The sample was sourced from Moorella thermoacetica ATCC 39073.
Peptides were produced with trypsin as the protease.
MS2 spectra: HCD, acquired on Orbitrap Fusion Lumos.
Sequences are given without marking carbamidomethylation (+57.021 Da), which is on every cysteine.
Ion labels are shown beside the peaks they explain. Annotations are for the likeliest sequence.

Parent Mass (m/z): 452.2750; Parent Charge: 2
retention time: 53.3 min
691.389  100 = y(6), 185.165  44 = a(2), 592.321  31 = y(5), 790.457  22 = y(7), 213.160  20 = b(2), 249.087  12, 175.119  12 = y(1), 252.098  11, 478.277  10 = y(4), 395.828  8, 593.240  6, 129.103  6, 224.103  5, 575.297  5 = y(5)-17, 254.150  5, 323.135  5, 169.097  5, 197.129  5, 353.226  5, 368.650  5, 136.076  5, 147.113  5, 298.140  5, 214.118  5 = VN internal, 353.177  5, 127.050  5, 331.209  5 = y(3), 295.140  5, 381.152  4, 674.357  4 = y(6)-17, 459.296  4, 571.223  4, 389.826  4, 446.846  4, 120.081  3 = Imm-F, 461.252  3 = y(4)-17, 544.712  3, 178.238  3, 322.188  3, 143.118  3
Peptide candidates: {"IVVNFGVR": 0.99}
Molecular formula: C42H70N12O10
Calculated mass: 902.5338 Da
Precursor mass error: +1.8 ppm
Matched intensity: 65%
Backbone bonds with an ion: 6 of 7
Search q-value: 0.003
Order not fixed by the main ion series: G6-V7